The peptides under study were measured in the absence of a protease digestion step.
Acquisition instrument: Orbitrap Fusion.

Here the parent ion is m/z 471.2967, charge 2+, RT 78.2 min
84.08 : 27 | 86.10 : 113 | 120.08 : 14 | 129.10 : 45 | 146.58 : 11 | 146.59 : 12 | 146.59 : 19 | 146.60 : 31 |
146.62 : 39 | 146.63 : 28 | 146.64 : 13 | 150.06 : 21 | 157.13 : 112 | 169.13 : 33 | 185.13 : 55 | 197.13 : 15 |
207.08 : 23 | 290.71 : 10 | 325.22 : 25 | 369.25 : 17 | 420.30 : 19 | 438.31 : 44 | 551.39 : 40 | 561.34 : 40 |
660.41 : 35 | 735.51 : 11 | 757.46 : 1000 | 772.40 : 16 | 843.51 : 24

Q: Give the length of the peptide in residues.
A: Length: 9 residues.

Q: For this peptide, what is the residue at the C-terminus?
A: M (methionine).

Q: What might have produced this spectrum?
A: ALPVKLIGM (prob. 99%)

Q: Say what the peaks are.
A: 150.06: y1 | 207.08: y2 | 561.34: y5 | 660.41: y6 | 757.46: y7 | 185.13: b2 | 735.51: b7 | 157.13: a2 | 169.13: int(PV-CO) | 197.13: int(PV) | 325.22: int(PVK) | 438.31: int(LPVK) | 551.39: int(PVKLI) | 84.08: imm. K-NH3 | 86.10: imm. L/I

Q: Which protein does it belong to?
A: Ribonucleoside-diphosphate reductase subunit M2 (RRM2, P31350), residues 307 to 315.

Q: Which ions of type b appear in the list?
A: b2 and b7.